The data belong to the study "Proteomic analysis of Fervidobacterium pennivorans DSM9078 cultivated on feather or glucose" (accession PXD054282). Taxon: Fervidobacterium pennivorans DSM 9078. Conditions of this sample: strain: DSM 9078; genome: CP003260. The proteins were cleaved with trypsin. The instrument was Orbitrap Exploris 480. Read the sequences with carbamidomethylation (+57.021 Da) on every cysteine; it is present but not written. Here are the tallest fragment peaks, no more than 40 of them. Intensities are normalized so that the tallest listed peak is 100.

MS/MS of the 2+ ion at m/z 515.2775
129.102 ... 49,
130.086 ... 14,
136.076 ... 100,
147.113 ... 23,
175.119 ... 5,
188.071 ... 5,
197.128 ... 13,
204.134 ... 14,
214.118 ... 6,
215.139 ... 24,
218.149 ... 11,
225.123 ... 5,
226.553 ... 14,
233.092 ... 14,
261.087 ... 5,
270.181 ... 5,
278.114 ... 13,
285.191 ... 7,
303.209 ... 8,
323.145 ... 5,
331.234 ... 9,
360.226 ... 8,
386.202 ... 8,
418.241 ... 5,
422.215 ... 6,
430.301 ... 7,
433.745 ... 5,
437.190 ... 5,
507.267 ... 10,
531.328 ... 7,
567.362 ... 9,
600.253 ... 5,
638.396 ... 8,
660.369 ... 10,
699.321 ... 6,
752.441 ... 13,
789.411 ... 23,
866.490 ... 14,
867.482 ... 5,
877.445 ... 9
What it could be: {"YNNAHVLAK": "99%"}
Modified residues: none; Mass error: +0.1 ppm; Intensity explained: 60%; Backbone bonds with an ion: 8 of 8; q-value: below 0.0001; From protein: Probable glycine dehydrogenase (decarboxylating) subunit 1 (gcvPA, H9UCE7); Residues: 358-366; Precursor neutral mass: 1028.540 Da; Peptide ends: one end was not made by the enzyme
What each peak is:
129.102 ... 49 (y1-H2O),
130.086 ... 14 (y1-NH3),
136.076 ... 100 (immonium Y),
147.113 ... 23 (y1),
175.119 ... 5 (?),
188.071 ... 5 (?),
197.128 ... 13 (?),
204.134 ... 14 (?),
214.118 ... 6 (?),
215.139 ... 24 (?),
218.149 ... 11 (y2),
225.123 ... 5 (?),
226.553 ... 14 (?),
233.092 ... 14 (?),
261.087 ... 5 (b2-NH3),
270.181 ... 5 (?),
278.114 ... 13 (b2),
285.191 ... 7 (?),
303.209 ... 8 (?),
323.145 ... 5 (NAH internal),
331.234 ... 9 (y3),
360.226 ... 8 (?),
386.202 ... 8 (?),
418.241 ... 5 (?),
422.215 ... 6 (NAHV internal),
430.301 ... 7 (y4),
433.745 ... 5 (y8^2),
437.190 ... 5 (NNAH internal),
507.267 ... 10 (?),
531.328 ... 7 (?),
567.362 ... 9 (y5),
600.253 ... 5 (b5),
638.396 ... 8 (y6),
660.369 ... 10 (?),
699.321 ... 6 (b6),
752.441 ... 13 (y7),
789.411 ... 23 (?),
866.490 ... 14 (y8),
867.482 ... 5 (?),
877.445 ... 9 (?)